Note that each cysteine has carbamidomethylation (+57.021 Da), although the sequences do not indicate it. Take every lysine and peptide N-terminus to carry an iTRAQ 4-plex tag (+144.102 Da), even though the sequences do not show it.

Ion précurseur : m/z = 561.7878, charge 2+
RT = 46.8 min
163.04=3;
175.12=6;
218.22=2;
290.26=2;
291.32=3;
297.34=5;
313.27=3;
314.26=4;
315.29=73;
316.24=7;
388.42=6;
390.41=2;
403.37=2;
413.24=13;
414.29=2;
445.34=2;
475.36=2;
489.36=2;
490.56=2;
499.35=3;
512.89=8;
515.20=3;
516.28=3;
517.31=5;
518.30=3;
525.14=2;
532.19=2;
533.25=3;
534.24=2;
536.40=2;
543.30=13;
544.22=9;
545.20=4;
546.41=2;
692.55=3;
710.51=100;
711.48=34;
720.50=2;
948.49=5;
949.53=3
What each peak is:
175.12,y(1)+ +R
290.26,y(2)+ +D
403.37,y(3)+ +L
516.28,y(4)+ +L
710.51,y(6)+ +PP
413.24,b(2)+ +TS[+79.9663]
720.50,b(5)+ +PPL
948.49,b(7)+ +LD
499.35,y(4)-NH3+
315.29,b(2)-H3PO4+
218.22,a(1)+
414.29,b(2)+ 13C
711.48,y(6)+ 13C
949.53,b(7)+ 13C
Possible peptides:
* TS[+79.9663]PPLLDR	high, 90%
* T[+79.9663]SPPLLDR	very low, 5%
Too few site-determining ions to place the modification firmly.
PTMs: phosphorylation on S2
Formula: C43[13C]3H80N12[15N]O17P
Calculated mass: 1121.5604 Da
Intensity explained: 71%
Cleavages seen: 5 of 7
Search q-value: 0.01
Source protein: Serine/arginine repetitive matrix protein 2 (SRRM2, Q9UQ35)
Protein positions: 2397-2404
Residues whose order the peaks leave open: T1-S2

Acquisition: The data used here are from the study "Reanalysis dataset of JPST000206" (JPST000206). Species of origin: Homo sapiens. The sample: strain: HCT116; material: cells; extract: IMAC phosphopeptide enrichment; itraq mix: metastatic clone (116, 117) and non-metastatic parent clone (114, 115). Enzymatic digestion was performed using trypsin. Instrument of acquisition: LTQ Orbitrap Velos. Fragment masses are of low resolution, good to about 0.5 m/z.